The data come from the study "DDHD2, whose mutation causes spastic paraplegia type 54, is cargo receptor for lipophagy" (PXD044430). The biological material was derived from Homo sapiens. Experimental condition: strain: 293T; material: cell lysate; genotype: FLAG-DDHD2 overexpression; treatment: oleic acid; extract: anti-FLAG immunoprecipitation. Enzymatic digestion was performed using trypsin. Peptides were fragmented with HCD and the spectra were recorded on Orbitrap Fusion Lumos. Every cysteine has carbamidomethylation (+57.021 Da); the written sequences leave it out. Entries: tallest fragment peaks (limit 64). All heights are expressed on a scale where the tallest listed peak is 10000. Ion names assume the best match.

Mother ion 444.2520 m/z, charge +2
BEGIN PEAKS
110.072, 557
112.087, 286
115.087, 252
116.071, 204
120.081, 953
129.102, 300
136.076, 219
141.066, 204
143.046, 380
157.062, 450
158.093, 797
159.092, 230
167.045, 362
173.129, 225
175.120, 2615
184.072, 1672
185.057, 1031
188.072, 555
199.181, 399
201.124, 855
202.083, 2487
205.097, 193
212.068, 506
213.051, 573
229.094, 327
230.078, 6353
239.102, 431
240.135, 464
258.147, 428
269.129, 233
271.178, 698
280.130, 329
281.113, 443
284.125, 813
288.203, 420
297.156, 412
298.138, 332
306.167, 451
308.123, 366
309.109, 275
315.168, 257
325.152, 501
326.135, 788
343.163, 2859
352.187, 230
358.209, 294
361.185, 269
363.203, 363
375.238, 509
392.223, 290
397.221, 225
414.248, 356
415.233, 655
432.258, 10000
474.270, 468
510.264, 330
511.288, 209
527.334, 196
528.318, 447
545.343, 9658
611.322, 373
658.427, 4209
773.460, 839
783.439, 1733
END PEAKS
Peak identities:
| m/z | ion |
|---|---|
| 175.120 | y1 +R |
| 288.203 | y2 +L |
| 375.238 | y3 +S |
| 432.258 | y4 +G |
| 545.343 | y5 +L |
| 658.427 | y6 +L |
| 773.460 | y7 +N[Deamidated] |
| 230.078 | b2 +NN[Deamidated] |
| 343.163 | b3 +L |
| 158.093 | y1-NH3 |
| 271.178 | y2-NH3 |
| 358.209 | y3-NH3 |
| 414.248 | y4-H2O |
| 415.233 | y4-NH3 |
| 527.334 | y5-H2O |
| 528.318 | y5-NH3 |
| 212.068 | b2-H2O |
| 213.051 | b2-NH3 |
| 325.152 | b3-H2O |
| 326.135 | b3-NH3 |
| 202.083 | a2 |
| 315.168 | a3 |
| 173.129 | internal-SL-CO |
| 201.124 | internal-SL |
| 240.135 | internal-LGS-H2O |
| 258.147 | internal-LGS |
| 112.087 | R-NH3 immonium |
Proposed peptide: NN[Deamidated]LLGSLR (65%); else N[Deamidated]NLLGSLR (30%)
Protein match: Triacylglycerol hydrolase DDHD2 (DDHD2, O94830)
Residues: 588-595
Taxon: Homo sapiens
Measured neutral mass: 886.489 Da